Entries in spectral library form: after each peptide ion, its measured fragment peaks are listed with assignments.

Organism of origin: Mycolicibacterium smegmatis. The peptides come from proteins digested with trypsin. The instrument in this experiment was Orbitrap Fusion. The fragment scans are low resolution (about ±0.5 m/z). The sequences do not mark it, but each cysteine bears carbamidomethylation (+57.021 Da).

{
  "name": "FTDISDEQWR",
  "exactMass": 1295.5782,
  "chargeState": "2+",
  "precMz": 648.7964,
  "peaks": [[120.20, 21], [129.15, 20], [159.07, 21, "imm W"], [175.12, 77, "y1"], [176.06, 40], [187.16, 23], [199.19, 25], [221.14, 34, "a2"], [230.11, 29], [256.19, 24], [257.16, 29], [285.21, 29], [308.16, 21], [316.15, 20], [322.28, 22], [334.14, 26], [346.14, 27, "b3-H2O"], [352.17, 36], [506.64, 21], [541.85, 36], [618.28, 34, "y4"], [666.27, 20], [673.36, 27], [712.22, 23], [769.41, 37], [798.43, 100], [799.34, 22], [801.47, 27], [820.39, 69, "y6"], [826.26, 28], [897.38, 25], [898.36, 22], [914.43, 24], [915.43, 29, "y7-H2O"], [933.47, 28, "y7"], [945.60, 92], [946.64, 29], [1046.57, 26], [1048.50, 46, "y8"], [1069.61, 22]]
}
Confidence: near certain, 99%

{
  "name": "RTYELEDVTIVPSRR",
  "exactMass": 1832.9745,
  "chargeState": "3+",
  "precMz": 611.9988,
  "peaks": [[129.14, 14, "a1"], [130.15, 13], [175.14, 64, "y1"], [187.17, 13], [258.26, 40, "b2"], [307.78, 17, "y5²⁺"], [357.10, 14], [358.22, 13], [359.24, 13], [414.89, 24, "y7²⁺"], [432.29, 13], [455.32, 14, "y8-H2O²⁺"], [464.52, 100, "y8²⁺"], [498.26, 41], [515.34, 92, "y4"], [516.46, 17, "y4 M+1"], [522.23, 14, "y9²⁺ or a4"], [531.41, 17], [550.23, 20, "b4"], [554.38, 25], [597.45, 30, "y5-NH3"], [600.47, 13], [606.44, 67], [614.43, 26, "y5"], [663.40, 18, "b5"], [727.52, 12, "y6"], [733.45, 16], [792.43, 14, "b6"], [828.49, 13, "y7"], [839.65, 33, "y14²⁺"], [888.13, 18], [890.55, 12], [907.46, 89, "b7"], [908.48, 39, "b7 M+1"], [1006.61, 19, "b8"], [1024.57, 17], [1089.53, 15, "b9-H2O"], [1107.64, 24, "b9"], [1108.56, 13, "b9 M+1"], [1220.66, 17, "b10"]]
}
Confidence: near certain, 99%

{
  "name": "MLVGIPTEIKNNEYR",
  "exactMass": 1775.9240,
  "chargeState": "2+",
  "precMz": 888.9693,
  "peaks": [[129.08, 16], [130.09, 12], [136.11, 12, "imm Y"], [159.10, 31], [169.03, 13], [175.13, 22, "y1"], [183.11, 23], [185.12, 12], [211.17, 20], [215.12, 13], [217.15, 30, "a2"], [225.08, 14], [240.20, 15], [245.12, 28, "b2"], [302.16, 13], [313.18, 14], [326.17, 31, "b3-H2O"], [327.05, 18], [328.18, 15], [338.16, 15, "y2"], [373.17, 16, "a4"], [401.28, 32, "b4"], [425.24, 22], [439.21, 22], [468.93, 12, "y7²⁺"], [510.29, 12], [632.53, 28, "y10²⁺"], [672.26, 13], [823.64, 11, "y14²⁺"], [832.12, 29], [946.67, 14], [947.51, 19], [1038.62, 18], [1039.58, 12], [1058.32, 11], [1238.65, 22], [1239.60, 26], [1246.62, 16, "y10-NH3"], [1263.66, 100, "y10"], [1264.63, 32, "y10 M+1"]]
}
Confidence: near certain, 99%